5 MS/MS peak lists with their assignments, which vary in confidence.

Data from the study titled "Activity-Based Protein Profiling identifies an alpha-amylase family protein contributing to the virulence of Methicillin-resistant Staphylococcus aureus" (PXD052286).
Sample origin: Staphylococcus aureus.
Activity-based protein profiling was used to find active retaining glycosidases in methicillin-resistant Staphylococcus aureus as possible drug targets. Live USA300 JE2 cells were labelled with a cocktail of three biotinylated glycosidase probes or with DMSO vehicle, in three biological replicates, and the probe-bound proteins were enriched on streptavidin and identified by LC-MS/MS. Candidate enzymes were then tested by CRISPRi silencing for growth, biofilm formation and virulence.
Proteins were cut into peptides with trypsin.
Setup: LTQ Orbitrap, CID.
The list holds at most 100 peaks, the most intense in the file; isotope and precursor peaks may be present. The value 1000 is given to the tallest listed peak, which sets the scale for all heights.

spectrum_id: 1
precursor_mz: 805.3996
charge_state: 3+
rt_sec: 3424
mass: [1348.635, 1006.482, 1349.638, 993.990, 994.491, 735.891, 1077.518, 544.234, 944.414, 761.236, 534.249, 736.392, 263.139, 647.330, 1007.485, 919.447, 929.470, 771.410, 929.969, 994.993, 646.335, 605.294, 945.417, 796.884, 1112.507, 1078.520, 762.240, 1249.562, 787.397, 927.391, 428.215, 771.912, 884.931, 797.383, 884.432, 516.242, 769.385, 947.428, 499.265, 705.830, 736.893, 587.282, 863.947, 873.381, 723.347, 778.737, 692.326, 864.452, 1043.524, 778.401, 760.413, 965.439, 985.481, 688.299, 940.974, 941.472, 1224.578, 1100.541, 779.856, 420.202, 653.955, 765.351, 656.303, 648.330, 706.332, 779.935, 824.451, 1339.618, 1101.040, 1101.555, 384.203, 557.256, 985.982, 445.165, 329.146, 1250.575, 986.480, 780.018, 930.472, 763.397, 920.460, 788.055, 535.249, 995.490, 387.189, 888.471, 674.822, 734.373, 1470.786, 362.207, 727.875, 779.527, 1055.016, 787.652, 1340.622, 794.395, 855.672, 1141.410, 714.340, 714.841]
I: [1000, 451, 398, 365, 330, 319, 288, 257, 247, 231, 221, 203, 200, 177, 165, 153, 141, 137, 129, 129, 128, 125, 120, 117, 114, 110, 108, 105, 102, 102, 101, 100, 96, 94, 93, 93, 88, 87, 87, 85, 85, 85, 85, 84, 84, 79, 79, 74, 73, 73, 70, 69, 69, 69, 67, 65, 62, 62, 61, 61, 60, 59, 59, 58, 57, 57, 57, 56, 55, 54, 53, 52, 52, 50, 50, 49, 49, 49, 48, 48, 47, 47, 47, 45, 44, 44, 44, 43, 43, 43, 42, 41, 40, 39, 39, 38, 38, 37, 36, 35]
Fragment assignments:
ion	m/z
b3	329.146
y3	420.202
b4	428.215
y4	534.249
y4+i	535.249
b5	557.256
y5	647.330
y5+i	648.330
b6	688.299
y13²⁺	735.891
y13²⁺+i	736.392
y13²⁺+2i	736.893
y6	760.413
y14²⁺	771.410
y14²⁺+i	771.912
y16²⁺	863.947
y16²⁺+i	864.452
b8	873.381
y7	888.471
b9-NH3	927.391
y17²⁺	929.470
y17²⁺+i	929.969
y17²⁺+2i	930.472
b9	944.414
b9+i	945.417
y18-NH3²⁺	985.481
y18-NH3²⁺+i	985.982
y18-NH3²⁺+2i	986.480
y18²⁺	993.990
y18²⁺+i	994.491
y18²⁺+2i	994.993
y18²⁺+3i	995.490
y19²⁺	1043.524
y20²⁺	1100.541
y20²⁺+i	1101.040
y13	1470.786
ID: DVNVEMNAAPGVDLTQLLNNMR, 99%
Modified residues: none | Calculated mass: 2413.1730 Da | Cleavages seen: 12 of 21 | Protein match: Keratin, type I cytoskeletal 10 (KRT10, P13645) | Species: Homo sapiens | Peptide ends: one end was not made by the enzyme

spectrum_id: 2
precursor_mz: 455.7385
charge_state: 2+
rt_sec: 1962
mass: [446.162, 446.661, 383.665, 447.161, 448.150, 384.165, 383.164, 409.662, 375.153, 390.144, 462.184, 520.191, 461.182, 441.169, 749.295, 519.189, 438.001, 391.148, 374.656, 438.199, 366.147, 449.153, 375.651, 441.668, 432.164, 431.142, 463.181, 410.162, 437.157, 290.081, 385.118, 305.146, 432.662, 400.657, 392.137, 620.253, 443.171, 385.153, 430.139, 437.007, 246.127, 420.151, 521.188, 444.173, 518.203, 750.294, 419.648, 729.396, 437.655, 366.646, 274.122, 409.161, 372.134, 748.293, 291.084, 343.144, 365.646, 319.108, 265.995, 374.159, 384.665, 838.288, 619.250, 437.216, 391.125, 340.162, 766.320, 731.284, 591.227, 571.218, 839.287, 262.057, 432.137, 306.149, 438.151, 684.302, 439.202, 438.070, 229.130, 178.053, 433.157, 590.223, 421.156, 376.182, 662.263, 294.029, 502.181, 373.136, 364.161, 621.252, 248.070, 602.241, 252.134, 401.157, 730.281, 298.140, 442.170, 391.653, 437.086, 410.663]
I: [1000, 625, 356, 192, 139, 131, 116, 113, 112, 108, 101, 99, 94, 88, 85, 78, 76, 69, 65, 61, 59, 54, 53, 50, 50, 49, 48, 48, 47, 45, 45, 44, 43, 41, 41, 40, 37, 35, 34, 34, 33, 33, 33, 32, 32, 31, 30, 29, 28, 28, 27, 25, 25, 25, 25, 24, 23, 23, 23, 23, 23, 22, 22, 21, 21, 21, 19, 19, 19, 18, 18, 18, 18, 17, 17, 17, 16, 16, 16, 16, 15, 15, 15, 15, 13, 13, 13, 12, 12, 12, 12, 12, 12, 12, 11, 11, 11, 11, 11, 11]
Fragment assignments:
ion	m/z
y6	571.218
y7	684.302
b8	729.396
ID: IIIGGGM[Oxidation]AY, 60%

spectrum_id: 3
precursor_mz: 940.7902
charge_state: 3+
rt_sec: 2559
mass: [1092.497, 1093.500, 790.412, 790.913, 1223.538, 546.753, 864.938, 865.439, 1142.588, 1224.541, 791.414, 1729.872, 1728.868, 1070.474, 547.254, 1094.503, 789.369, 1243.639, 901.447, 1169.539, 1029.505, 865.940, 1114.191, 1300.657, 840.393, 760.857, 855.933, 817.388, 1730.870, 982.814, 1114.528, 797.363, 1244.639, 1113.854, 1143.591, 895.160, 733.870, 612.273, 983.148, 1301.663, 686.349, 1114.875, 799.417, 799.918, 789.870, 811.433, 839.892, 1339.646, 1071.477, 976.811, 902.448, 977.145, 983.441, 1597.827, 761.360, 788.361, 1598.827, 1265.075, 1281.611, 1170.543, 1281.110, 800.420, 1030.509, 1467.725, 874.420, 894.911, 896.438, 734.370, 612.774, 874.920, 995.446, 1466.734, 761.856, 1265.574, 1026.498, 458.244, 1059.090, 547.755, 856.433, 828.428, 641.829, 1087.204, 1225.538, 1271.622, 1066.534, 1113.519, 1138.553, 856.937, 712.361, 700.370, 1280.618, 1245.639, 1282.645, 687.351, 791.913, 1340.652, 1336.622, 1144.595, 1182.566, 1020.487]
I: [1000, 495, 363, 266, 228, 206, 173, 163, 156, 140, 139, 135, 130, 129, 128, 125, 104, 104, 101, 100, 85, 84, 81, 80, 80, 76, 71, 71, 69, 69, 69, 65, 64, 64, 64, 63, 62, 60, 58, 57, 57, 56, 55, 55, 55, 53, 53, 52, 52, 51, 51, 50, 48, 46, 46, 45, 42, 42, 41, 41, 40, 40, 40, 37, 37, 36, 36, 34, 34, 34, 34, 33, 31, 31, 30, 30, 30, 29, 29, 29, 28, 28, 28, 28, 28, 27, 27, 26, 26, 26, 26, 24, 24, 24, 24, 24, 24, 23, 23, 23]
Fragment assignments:
ion	m/z
b5	458.244
y10²⁺	546.753
y10²⁺+i	547.254
y10²⁺+2i	547.755
y11²⁺	612.273
y11²⁺+i	612.774
y14²⁺	760.857
y14²⁺+i	761.360
y14²⁺+2i	761.856
b9	788.361
y15²⁺	789.369
y15²⁺+i	789.870
y16²⁺	839.892
y16²⁺+i	840.393
y17²⁺	896.438
b10	901.447
b10+i	902.448
y9	995.446
b12	1029.505
b12+i	1030.509
y10	1092.497
y10+i	1093.500
y10+2i	1094.503
y23²⁺	1138.553
b13	1142.588
b13+i	1143.591
b13+2i	1144.595
y11	1223.538
y11+i	1224.541
y11+2i	1225.538
b14	1243.639
b14+i	1244.639
b14+2i	1245.639
b15-H2O	1282.645
b15	1300.657
b15+i	1301.663
y12	1336.622
b17-H2O	1466.734
b17-H2O+i	1467.725
b18	1597.827
b18+i	1598.827
b19	1728.868
b19+i	1729.872
b19+2i	1730.870
ID: IGMGVSGGEIGALTGPSLMPGGQEEAYNK, 90%
Modified residues: none | Calculated mass: 2819.3470 Da | Cleavages seen: 12 of 28 | Protein match: 6-phosphogluconate dehydrogenase, decarboxylating (gnd, Q931R3) | Species: Staphylococcus aureus | Peptide ends: one end was not made by the enzyme

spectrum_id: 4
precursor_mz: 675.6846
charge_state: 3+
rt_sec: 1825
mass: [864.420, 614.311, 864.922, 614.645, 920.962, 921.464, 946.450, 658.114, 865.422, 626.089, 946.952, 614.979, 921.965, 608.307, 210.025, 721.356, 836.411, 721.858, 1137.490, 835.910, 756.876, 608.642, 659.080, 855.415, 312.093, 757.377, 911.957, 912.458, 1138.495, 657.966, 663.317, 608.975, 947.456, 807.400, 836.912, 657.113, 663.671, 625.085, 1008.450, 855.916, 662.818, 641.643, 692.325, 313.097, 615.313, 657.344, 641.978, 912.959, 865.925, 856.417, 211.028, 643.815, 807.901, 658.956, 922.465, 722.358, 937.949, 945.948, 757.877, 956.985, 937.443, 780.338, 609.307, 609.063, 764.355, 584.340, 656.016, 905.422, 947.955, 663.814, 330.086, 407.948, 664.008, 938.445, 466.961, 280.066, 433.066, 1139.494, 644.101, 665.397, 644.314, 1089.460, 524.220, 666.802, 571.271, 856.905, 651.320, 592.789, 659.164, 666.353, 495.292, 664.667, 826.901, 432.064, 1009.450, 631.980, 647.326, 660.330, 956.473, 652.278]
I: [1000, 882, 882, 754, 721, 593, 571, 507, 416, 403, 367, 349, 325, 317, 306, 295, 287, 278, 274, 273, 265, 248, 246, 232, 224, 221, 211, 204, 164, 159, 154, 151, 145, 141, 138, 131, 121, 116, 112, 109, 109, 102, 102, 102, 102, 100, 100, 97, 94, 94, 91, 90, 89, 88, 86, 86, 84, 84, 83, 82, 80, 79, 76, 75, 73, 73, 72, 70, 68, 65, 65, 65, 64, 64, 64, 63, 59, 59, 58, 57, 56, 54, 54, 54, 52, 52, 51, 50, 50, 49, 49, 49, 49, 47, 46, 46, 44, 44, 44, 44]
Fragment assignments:
ion	m/z
b6-H2O	495.292
b7	584.340
y11²⁺	592.789
y19³⁺	614.311
y19³⁺+i	614.645
y19³⁺+2i	614.979
y19³⁺+3i	615.313
y13-H2O²⁺	662.818
y13-H2O²⁺+i	663.317
y13-H2O²⁺+2i	663.814
b8-H2O	665.397
y6	692.325
y14²⁺	721.356
y14²⁺+i	721.858
y14²⁺+2i	722.358
y15²⁺	756.876
y15²⁺+i	757.377
y15²⁺+2i	757.877
y16²⁺	807.400
y16²⁺+i	807.901
y17-H2O²⁺	826.901
y17²⁺	835.910
y17²⁺+i	836.411
y17²⁺+2i	836.912
y18-H2O²⁺	855.415
y18-H2O²⁺+i	855.916
y18-H2O²⁺+2i	856.417
y18²⁺	864.420
y18²⁺+i	864.922
y18²⁺+2i	865.422
y18²⁺+3i	865.925
y19-H2O²⁺	911.957
y19-H2O²⁺+i	912.458
y19-H2O²⁺+2i	912.959
y19²⁺	920.962
y19²⁺+i	921.464
y19²⁺+2i	921.965
y19²⁺+3i	922.465
y20²⁺	956.473
ID: LAIGGTAVGTGINAHPEFGDK, 90%
Modified residues: none | Calculated mass: 2024.0327 Da | Cleavages seen: 9 of 20 | Protein match: Fumarate hydratase class II (fumC, P64172) | Species: Staphylococcus aureus | Peptide ends: one end was not made by the enzyme

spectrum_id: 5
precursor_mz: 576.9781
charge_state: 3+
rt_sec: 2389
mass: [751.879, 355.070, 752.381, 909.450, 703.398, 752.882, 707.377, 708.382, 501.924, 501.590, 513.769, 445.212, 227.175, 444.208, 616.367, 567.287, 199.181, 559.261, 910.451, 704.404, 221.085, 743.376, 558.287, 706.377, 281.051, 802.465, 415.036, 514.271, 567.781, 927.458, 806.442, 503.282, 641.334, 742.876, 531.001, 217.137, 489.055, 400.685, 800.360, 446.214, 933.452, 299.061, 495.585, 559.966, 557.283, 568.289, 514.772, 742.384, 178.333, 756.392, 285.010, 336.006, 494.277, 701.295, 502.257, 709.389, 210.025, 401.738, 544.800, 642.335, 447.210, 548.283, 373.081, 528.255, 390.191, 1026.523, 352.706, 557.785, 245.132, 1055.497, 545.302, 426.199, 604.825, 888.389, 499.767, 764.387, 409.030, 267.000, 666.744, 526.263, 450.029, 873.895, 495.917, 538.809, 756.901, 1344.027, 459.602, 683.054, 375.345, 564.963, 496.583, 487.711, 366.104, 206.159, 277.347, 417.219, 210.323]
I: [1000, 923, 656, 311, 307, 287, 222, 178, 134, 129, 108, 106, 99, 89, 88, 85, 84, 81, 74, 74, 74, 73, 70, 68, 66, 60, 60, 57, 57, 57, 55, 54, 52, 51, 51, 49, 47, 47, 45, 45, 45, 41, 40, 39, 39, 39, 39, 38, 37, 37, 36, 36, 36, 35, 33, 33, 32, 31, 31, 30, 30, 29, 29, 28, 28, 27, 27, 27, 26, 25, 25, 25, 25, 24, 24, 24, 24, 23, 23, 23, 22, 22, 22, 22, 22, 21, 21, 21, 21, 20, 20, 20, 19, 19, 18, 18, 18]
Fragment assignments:
ion	m/z
a2	199.181
b2	227.175
y8²⁺	401.738
y10²⁺	494.277
y15³⁺	501.590
y15³⁺+i	501.924
y15³⁺+2i	502.257
y5	503.282
y11²⁺	544.800
y11²⁺+i	545.302
y6	616.367
b6	641.334
b6+i	642.335
y7	703.398
y7+i	704.404
b7	742.384
y15-H2O²⁺	742.876
y15-H2O²⁺+i	743.376
y15²⁺	751.879
y15²⁺+i	752.381
y15²⁺+2i	752.882
y8	802.465
b9-H2O	909.450
b9-H2O+i	910.451
b9	927.458
b10	1026.523
ID: LIPDMATGQVSIDLGAK, 90%
Modified residues: none | Calculated mass: 1727.9128 Da | Cleavages seen: 7 of 16 | Peptide ends: one end was not made by the enzyme